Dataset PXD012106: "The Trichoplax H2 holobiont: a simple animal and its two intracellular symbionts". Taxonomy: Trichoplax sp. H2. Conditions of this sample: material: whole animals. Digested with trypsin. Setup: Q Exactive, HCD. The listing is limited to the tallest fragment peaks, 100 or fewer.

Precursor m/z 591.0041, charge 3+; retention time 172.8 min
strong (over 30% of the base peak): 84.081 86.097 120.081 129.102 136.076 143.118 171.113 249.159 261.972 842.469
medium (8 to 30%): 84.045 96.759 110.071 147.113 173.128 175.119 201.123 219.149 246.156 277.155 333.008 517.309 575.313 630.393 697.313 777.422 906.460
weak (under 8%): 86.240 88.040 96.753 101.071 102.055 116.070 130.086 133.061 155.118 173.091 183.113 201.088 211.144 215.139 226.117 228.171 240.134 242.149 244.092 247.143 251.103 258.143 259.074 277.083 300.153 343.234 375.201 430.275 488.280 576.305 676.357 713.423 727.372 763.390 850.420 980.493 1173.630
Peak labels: 175.119 is y1, 246.156 is y2, 375.201 is y3, 488.280 is y4, 575.313 is y5, 676.357 is y6, 763.390 is y7, 850.420 is y8, 1173.630 is y11, 171.113 is b2, 242.149 is b3, 143.118 is a2, 300.153 is int(VAE), 84.045 is Imm-E-H2O, 84.081 is Imm-K-NH3, 86.097 is Imm-L/I, 102.055 is Imm-E
Putative peptide: AVAEVKPLLSSTSIEAR
Probability correct: 0.99
Calculated mass: 1769.9887 Da; Precursor error: +1.0 ppm; Intensity explained: 36%; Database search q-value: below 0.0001; Source protein: NADH dehydrogenase [ubiquinone] 1 alpha subcomplex subunit 6 (TRIADDRAFT_60386, B3S830); Protein positions: 5-21; Measured neutral mass: 1769.990 Da; Stretches of unproven order: A1-V2, E4-K6, P7-L9
Further peaks fit a co-eluting peptide: YIEM[+15.9949]ISAAIR [z=2] - 277.155 is b2, 430.275 is y4, 517.309 is y5, 630.393 is y6, 777.422 is y7